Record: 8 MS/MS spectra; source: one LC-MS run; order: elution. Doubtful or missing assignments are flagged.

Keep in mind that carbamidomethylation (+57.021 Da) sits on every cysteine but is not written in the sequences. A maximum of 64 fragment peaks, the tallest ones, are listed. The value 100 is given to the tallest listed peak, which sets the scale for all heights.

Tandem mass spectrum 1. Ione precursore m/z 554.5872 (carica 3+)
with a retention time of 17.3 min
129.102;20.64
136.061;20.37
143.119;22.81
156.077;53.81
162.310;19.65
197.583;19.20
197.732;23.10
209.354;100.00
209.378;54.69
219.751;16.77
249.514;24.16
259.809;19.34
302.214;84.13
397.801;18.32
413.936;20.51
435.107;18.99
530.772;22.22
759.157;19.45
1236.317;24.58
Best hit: none found
Measured neutral mass: 1660.740 Da

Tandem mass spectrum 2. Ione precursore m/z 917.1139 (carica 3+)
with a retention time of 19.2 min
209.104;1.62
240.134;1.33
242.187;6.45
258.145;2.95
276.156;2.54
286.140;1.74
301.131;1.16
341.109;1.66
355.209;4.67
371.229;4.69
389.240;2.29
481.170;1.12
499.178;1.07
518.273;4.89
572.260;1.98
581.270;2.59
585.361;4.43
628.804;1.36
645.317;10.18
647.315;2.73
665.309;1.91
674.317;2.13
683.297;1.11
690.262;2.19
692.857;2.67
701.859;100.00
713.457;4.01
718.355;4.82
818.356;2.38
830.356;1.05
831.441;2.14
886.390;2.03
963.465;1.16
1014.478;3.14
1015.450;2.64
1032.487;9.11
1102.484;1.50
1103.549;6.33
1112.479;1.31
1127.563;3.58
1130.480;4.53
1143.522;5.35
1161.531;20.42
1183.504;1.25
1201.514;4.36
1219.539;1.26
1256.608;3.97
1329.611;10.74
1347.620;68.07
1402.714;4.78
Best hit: no confident match
Measured neutral mass: 2748.320 Da

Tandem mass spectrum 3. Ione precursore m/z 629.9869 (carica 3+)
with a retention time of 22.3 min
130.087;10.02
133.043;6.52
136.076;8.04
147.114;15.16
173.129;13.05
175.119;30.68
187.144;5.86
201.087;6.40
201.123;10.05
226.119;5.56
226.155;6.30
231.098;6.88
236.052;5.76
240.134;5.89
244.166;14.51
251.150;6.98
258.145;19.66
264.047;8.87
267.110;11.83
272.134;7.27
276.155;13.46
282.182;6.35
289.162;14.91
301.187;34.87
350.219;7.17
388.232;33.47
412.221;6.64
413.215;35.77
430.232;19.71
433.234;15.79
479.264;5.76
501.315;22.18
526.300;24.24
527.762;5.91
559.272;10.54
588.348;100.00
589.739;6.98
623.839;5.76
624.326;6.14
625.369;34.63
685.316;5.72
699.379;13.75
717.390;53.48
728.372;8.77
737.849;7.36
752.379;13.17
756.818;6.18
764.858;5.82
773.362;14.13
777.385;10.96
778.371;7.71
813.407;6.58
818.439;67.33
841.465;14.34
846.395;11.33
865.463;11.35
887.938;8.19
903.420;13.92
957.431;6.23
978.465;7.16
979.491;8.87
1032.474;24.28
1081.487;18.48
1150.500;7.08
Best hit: unidentified
Measured neutral mass: 1886.939 Da

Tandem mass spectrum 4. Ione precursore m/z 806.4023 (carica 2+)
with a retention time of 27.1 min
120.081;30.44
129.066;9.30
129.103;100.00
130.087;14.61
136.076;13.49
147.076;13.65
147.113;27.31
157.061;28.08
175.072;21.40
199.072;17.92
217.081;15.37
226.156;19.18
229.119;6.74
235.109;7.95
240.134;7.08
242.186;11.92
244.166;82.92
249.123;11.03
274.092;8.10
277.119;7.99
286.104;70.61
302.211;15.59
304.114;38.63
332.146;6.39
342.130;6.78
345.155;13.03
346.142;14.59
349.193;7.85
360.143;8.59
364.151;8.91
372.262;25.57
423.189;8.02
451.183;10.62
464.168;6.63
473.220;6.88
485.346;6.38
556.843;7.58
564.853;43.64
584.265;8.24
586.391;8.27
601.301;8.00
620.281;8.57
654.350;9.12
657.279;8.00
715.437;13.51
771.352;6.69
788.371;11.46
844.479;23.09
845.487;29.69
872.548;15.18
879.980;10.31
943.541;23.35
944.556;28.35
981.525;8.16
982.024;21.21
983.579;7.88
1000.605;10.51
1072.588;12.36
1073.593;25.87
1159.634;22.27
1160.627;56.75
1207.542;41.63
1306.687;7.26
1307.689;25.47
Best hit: no confident match
Measured neutral mass: 1610.790 Da

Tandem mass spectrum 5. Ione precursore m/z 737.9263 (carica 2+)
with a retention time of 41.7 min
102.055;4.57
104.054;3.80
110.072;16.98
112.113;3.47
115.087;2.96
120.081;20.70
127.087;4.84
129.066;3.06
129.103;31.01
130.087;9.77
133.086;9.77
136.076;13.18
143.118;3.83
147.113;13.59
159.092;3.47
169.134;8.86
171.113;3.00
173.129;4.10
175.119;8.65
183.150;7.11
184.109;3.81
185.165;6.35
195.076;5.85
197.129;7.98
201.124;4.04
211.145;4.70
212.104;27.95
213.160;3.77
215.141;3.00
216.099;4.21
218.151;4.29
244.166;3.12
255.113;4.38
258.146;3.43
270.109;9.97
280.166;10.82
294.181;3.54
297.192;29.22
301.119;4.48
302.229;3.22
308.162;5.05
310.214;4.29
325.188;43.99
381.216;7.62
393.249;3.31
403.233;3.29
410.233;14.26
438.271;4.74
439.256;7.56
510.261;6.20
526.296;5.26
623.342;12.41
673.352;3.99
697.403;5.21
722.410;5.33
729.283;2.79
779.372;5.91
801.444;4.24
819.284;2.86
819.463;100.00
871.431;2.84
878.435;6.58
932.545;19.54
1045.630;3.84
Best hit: none found
Measured neutral mass: 1473.838 Da

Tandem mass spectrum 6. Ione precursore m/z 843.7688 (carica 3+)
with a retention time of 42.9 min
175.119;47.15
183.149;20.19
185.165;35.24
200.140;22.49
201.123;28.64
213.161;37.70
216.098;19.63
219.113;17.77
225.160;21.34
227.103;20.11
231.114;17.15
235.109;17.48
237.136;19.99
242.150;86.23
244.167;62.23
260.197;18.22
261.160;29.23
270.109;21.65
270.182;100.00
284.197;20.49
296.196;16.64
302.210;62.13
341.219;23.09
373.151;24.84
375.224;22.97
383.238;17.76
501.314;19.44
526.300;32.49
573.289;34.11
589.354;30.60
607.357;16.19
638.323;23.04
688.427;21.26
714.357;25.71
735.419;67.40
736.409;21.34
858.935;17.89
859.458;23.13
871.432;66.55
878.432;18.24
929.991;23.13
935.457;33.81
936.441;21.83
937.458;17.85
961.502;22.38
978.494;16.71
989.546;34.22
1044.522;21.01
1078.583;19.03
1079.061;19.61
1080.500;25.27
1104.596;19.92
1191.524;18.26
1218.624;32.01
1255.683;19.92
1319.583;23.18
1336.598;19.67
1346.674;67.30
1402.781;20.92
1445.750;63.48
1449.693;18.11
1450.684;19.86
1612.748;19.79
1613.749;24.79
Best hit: none found
Measured neutral mass: 2528.285 Da

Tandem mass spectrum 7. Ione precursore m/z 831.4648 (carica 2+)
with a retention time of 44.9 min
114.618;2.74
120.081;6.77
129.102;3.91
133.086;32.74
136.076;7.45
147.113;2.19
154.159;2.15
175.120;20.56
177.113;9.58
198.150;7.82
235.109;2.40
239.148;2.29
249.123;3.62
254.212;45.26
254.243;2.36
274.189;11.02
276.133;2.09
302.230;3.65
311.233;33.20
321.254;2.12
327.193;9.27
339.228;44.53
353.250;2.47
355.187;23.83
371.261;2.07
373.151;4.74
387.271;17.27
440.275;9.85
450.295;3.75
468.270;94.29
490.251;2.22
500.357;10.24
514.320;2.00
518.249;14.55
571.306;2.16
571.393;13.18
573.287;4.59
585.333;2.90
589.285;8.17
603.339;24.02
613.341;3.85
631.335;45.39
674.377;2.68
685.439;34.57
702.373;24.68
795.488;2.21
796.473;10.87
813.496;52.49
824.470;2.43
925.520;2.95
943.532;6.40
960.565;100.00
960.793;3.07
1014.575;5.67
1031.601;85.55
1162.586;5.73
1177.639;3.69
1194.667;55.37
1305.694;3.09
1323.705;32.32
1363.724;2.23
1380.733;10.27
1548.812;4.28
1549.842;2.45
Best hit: none found
Measured neutral mass: 1660.915 Da

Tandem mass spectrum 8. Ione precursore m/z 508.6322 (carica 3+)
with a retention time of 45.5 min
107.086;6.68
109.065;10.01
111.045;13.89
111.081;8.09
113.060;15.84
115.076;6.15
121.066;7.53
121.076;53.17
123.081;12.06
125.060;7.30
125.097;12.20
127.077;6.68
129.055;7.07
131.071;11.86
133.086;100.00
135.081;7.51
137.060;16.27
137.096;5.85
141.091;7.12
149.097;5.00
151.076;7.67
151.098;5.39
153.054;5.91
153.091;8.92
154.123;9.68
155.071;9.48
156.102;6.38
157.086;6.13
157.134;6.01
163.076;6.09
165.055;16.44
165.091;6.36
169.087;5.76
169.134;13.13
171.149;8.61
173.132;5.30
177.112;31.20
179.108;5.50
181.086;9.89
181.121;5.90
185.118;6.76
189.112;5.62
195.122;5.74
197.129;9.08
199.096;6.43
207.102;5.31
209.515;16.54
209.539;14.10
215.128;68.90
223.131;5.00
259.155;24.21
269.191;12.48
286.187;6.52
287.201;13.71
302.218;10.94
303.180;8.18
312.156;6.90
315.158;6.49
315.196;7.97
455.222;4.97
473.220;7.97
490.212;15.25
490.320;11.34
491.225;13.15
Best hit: unknown
Measured neutral mass: 1522.875 Da

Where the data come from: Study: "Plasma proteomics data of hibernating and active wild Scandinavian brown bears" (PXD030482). The sample was taken from Ursus arctos arctos. EDTA plasma denatured with deoxycholate, reduced, alkylated, 50K MWCO filtration, permeate trypsin digested, StageTip desalted; nanoLC (C18, 60 min gradient) Q Exactive HF, data-dependent top-20 HCD, positive mode. Sample details: material: blood plasma (EDTA); extract: 50K MWCO filter permeate. Peptides were produced with trypsin as the protease. MS instrument: Q Exactive HF | fragmentation: HCD.